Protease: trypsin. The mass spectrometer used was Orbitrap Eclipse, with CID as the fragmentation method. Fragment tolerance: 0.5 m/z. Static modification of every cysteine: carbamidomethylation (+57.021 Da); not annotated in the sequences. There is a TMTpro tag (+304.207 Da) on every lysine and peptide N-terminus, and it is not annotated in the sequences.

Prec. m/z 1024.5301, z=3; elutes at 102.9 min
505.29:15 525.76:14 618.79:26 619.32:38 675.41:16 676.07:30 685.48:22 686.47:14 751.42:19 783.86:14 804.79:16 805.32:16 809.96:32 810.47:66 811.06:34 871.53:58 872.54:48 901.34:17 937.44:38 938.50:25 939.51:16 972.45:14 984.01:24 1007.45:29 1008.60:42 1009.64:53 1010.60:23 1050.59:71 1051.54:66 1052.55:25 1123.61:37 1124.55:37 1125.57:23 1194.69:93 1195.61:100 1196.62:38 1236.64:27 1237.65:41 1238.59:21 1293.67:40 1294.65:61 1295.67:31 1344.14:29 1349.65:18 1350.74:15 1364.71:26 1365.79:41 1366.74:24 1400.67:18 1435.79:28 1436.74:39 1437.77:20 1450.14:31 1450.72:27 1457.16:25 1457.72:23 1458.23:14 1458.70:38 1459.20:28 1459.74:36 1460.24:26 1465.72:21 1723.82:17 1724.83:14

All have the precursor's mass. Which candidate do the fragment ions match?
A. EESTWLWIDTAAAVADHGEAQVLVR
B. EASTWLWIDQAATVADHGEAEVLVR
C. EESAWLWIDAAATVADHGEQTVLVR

A
The number of matched b and y ions is 14 for A, 8 for B and 3 for C.

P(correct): 99%
Ions assigned: y11 = 1194.69 | b6 = 1050.59 | y8 = 871.53 | y9 = 1008.60 | y12 or b21²⁺ = 1293.67 | b5 = 937.44 | y10 = 1123.61 | y14 = 1435.79 | b7 = 1236.64 | y13 = 1364.71 | b7²⁺ = 618.79 | b5 M+1 = 938.50 | y6 = 685.48 | b4 = 751.42 | b8 = 1349.65 | y16²⁺ = 804.79 | b8 M+1 = 1350.74 | b6²⁺ = 525.76